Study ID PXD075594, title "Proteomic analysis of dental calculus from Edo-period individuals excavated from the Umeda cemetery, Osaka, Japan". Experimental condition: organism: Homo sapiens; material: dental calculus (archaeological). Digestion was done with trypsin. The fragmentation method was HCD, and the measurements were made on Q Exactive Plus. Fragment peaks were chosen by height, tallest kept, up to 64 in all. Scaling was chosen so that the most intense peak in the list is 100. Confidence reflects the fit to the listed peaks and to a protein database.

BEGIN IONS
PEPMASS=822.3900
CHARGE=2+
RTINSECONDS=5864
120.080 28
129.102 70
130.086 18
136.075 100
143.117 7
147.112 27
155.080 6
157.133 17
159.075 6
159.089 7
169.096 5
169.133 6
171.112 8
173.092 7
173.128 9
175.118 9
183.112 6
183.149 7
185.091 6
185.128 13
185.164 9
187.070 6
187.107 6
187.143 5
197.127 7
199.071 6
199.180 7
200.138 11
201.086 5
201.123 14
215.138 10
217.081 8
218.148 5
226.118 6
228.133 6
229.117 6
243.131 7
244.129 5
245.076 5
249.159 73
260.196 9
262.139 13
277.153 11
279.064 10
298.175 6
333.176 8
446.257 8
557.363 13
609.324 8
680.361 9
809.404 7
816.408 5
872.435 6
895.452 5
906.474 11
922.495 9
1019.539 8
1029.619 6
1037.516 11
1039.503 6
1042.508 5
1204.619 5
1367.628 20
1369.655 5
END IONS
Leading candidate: YIGGSEDLEAYLAKN[+0.9840]
Reliability: 99%
Other candidates: none
Elemental formula: C73H110N16O27
Theoretical neutral mass: 1642.7726 Da
Intensity explained: 37%
Cleavages seen: 9 of 14
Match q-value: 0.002
Precursor neutral mass: 1642.765 Da
Order not fixed by the main ion series: Y1-I2, G3-E6, K14-N15
Interpreted peaks:
ion	m/z
imm Y	136.08
internal IGG	228.13
y2-H2O	244.13
a2	249.16
y2	262.14
b2	277.15
y3	333.18
y4	446.26
y5	609.32
y6	680.36
y7	809.40
y8	922.50
y9	1037.52
y13	1367.63